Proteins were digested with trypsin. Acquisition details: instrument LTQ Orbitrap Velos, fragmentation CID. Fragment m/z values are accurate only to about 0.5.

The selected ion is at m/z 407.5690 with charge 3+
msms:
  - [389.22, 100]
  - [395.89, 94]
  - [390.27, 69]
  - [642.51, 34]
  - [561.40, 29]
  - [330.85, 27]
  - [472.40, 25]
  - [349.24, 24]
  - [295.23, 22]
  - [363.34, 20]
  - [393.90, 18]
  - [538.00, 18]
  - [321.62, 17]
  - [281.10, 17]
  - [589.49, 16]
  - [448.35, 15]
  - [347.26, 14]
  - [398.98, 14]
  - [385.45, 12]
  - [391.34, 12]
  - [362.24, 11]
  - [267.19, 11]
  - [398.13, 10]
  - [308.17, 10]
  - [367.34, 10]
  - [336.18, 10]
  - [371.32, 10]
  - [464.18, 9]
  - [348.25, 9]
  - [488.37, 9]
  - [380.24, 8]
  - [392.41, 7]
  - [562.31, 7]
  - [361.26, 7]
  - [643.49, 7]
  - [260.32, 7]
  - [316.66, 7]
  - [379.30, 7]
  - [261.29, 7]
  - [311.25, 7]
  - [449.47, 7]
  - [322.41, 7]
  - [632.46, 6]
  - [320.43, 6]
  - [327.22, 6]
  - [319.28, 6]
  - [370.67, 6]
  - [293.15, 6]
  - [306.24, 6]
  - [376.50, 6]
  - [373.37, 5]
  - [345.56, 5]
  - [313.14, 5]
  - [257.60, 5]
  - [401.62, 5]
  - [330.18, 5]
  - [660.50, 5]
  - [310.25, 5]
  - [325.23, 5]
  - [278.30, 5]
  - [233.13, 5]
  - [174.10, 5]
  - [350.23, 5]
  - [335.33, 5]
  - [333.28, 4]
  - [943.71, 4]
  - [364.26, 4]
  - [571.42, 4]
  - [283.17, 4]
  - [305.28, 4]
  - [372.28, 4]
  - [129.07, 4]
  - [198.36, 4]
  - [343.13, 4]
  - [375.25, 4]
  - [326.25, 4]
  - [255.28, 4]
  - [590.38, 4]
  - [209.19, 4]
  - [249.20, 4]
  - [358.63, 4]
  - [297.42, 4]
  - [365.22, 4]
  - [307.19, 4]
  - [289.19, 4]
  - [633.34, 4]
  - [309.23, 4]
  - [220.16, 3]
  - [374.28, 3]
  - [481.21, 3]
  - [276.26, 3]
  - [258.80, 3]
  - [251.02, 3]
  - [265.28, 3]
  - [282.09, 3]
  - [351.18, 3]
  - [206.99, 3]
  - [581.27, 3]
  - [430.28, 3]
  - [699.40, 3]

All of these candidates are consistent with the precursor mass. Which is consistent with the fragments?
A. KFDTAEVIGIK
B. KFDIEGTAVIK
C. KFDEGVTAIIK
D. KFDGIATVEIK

D fits best.

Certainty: confident, 99%
Interpreted peaks: 389.22 -> y3 | 642.51 -> y6-H2O | 561.40 -> b5 | 330.85 -> y6(2+) | 472.40 -> b9-H2O(2+) | 295.23 -> y5(2+) | 363.34 -> a3 | 538.00 -> b10(2+) or y10-H2O(2+) | 281.10 -> b5(2+) | 589.49 -> y5 | 448.35 -> b4 | 367.34 -> b7(2+) | 371.32 -> y3-H2O | 488.37 -> y4 | 562.31 -> b5+i | 260.32 -> y2 | 632.46 -> b6 | 660.50 -> y6 | 590.38 -> y5+i | 276.26 -> b2 | 430.28 -> b4-H2O